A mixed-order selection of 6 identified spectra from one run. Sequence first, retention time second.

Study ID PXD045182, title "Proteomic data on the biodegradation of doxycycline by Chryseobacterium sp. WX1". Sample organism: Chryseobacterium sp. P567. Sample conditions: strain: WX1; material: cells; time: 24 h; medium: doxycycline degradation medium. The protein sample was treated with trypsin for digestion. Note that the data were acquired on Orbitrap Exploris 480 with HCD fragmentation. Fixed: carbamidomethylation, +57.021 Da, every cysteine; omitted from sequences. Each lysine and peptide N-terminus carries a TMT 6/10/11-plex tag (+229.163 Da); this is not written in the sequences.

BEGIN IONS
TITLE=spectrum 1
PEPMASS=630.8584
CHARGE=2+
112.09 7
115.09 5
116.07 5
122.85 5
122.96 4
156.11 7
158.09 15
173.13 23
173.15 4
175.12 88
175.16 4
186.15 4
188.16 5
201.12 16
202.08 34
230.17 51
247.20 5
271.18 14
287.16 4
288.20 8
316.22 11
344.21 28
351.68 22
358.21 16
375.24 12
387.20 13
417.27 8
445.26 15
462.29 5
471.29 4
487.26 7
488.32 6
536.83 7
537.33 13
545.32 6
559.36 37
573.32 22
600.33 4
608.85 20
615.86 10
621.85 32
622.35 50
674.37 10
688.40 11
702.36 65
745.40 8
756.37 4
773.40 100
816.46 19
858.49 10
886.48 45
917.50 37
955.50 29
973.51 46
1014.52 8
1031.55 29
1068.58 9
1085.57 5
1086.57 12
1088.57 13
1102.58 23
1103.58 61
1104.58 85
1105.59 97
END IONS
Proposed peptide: NTQEAISIR (confidence 99%)
Interpreted peaks: 773.40 is b5 | 175.12 is y1 | 702.36 is b4 | 230.17 is intact tag | 622.35 is precursor-17^2 | 973.51 is b7 | 886.48 is b6 | 559.36 is y5 | 917.50 is y8 | 621.85 is precursor-18^2 | 955.50 is b7-18 | 344.21 is b1 | 173.13 is int IS-28 | 573.32 is b3 | 816.46 is y7 | 358.21 is y3-17 | 201.12 is int IS | 445.26 is b2 | 158.09 is y1-17 | 271.18 is y2-17 | 375.24 is y3 | 688.40 is y6 | 316.22 is a1 | 674.37 is a4 | 858.49 is a6 | 1068.58 is b8-18 | 288.20 is y2 | 745.40 is a5 | 417.27 is a2 | 112.09 is immonium R-17 | 488.32 is y4 | 545.32 is a3 | 756.37 is b5-17 | 471.29 is y4-17
RT (min): 20.1

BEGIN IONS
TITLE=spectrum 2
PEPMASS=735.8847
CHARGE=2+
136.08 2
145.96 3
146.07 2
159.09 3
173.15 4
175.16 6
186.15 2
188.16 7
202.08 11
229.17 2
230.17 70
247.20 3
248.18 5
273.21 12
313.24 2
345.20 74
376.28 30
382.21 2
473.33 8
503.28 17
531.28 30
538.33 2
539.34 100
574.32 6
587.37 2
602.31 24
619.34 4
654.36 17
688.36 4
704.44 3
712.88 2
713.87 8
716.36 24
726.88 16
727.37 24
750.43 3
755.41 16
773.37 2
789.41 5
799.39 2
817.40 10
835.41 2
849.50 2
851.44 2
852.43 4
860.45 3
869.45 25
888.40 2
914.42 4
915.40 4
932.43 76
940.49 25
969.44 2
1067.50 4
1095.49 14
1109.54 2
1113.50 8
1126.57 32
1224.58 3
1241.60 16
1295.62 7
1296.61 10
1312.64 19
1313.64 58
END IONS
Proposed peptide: DWANTDYK (confidence 99%)
Interpreted peaks: 539.34 is y2 | 932.43 is b6 | 345.20 is b1 | 230.17 is intact tag | 1126.57 is y7 | 376.28 is y1 | 531.28 is b2 | 940.49 is y6 | 869.45 is y5 | 602.31 is b3 | 716.36 is b4 | 727.37 is precursor-17^2 | 503.28 is a2 | 654.36 is y3 | 755.41 is y4 | 726.88 is precursor-18^2 | 1095.49 is b7 | 817.40 is b5 | 574.32 is a3 | 789.41 is a5 | 914.42 is b6-18 | 915.40 is b6-17 | 688.36 is a4 | 1067.50 is a7 | 852.43 is y5-17 | 159.09 is immonium W | 1109.54 is y7-17 | 799.39 is b5-18 | 851.44 is y5-18 | 136.08 is immonium Y
RT (min): 26.6

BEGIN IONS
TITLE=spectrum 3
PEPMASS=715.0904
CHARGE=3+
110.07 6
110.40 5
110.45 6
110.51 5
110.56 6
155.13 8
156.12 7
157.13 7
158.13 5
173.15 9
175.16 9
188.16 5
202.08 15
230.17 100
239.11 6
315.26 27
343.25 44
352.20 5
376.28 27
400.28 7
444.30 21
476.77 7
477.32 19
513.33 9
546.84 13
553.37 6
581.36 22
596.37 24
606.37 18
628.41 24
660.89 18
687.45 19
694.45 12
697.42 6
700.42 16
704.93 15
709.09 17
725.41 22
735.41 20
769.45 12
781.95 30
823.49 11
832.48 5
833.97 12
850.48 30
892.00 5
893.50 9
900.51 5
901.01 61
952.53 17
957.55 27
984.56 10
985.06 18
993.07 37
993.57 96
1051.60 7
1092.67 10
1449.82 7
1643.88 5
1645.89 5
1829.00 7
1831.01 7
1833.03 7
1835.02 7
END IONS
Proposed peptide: ITHLEEVKEETK (confidence 99%)
Interpreted peaks: 230.17 is intact tag | 901.01 is y11^2 | 343.25 is b1 | 850.48 is y10^2 | 781.95 is y9^2 | 376.28 is y1 | 315.26 is a1 | 596.37 is y6^2 | 725.41 is y8^2 | 581.36 is b3 | 444.30 is b2 | 735.41 is y4 | 477.32 is y2 | 660.89 is y7^2 | 606.37 is y3 | 709.09 is precursor-18^3 | 952.53 is b6 | 704.93 is b8^2 | 546.84 is y5^2 | 769.45 is b9^2 | 833.97 is b10^2 | 694.45 is b4 | 823.49 is b5 | 1092.67 is y5 | 1449.82 is y8 | 1051.60 is b7 | 476.77 is b6^2 | 239.11 is int TH | 553.37 is a3 | 110.07 is immonium H | 892.00 is y11-18^2 | 352.20 is int THL
RT (min): 27.2

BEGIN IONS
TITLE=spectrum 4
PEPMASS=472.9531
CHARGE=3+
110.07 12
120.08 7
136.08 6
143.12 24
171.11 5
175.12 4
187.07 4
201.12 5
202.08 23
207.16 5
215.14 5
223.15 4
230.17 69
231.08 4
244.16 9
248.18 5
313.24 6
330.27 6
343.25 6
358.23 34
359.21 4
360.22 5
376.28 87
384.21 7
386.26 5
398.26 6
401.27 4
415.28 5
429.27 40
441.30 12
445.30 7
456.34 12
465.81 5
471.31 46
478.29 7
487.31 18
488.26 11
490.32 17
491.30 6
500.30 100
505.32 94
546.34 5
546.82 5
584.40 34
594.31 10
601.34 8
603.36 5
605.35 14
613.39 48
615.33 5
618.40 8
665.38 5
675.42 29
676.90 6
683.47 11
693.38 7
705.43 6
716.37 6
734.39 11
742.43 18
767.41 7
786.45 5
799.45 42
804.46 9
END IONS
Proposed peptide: QAAIEGIEK (confidence 99%)
Interpreted peaks: 500.30 is b3 | 505.32 is y2 | 376.28 is y1 | 230.17 is intact tag | 613.39 is b4 | 799.45 is b6 | 429.27 is b2 | 358.23 is b1 | 675.42 is y4 | 143.12 is int GI-28 | 487.31 is y2-18 | 742.43 is b5 | 244.16 is y2-18^2 | 804.46 is y5 | 618.40 is y3 | 171.11 is int GI | 786.45 is y5-18 | 401.27 is a2 | 187.07 is int EG
RT (min): 26.7

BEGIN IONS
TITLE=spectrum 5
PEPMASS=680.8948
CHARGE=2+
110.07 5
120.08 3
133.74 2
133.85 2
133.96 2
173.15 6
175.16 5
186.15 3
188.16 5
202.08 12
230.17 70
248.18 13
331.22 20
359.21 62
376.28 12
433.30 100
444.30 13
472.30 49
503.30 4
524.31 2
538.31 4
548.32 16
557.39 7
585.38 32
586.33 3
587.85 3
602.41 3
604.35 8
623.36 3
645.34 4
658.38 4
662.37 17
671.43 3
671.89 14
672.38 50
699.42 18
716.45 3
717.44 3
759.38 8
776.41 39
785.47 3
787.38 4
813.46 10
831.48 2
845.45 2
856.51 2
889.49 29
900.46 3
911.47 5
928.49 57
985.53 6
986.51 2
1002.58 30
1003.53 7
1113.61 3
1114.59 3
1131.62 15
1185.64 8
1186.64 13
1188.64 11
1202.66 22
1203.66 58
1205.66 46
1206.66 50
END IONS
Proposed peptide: ELLNNDGK (confidence 99%)
Interpreted peaks: 433.30 is y2 | 230.17 is intact tag | 359.21 is b1 | 928.49 is b6 | 672.38 is precursor-17^2 | 472.30 is b2 | 776.41 is y5 | 585.38 is b3 | 1002.58 is y7 | 889.49 is y6 | 331.22 is a1 | 699.42 is b4 | 662.37 is y4 | 548.32 is y3 | 671.89 is precursor-18^2 | 444.30 is a2 | 376.28 is y1 | 813.46 is b5 | 759.38 is y5-17 | 557.39 is a3 | 911.47 is b6-17 | 645.34 is y4-17 | 785.47 is a5 | 671.43 is a4
RT (min): 23.9

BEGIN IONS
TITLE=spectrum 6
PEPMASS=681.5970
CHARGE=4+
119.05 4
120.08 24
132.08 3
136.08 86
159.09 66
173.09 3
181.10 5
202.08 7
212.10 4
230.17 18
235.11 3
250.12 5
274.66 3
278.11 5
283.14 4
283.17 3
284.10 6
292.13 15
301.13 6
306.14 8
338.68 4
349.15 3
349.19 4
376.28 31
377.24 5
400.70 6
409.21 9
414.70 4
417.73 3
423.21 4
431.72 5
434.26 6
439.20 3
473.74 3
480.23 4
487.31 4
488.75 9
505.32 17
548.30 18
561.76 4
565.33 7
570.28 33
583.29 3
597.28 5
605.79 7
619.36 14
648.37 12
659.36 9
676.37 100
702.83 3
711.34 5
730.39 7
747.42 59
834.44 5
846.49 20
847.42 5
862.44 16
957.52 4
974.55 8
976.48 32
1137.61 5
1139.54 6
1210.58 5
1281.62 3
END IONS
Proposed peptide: FGNQWNYAATGFYQVAGNEK (confidence 99%)
Interpreted peaks: 136.08 is immonium Y | 159.09 is immonium W | 747.42 is y5 | 976.48 is b6 | 376.28 is y1 | 120.08 is immonium F | 846.49 is y6 | 548.30 is b3 | 230.17 is intact tag | 505.32 is y2 | 862.44 is b5 | 292.13 is int YQ | 619.36 is y3 | 659.36 is y4-17 | 306.14 is int YAA | 974.55 is y7 | 730.39 is y5-17 | 1139.54 is b7 | 301.13 is int WN | 434.26 is b2 | 278.11 is int NY | 250.12 is int NY-28 | 1210.58 is b8 | 1137.61 is y8 | 834.44 is a5 | 377.24 is b1 | 487.31 is y2-18 | 957.52 is y7-17 | 235.11 is int YA | 439.20 is int FYQ | 349.15 is int NYA | 1281.62 is b9 | 173.09 is int AT
RT (min): 39.9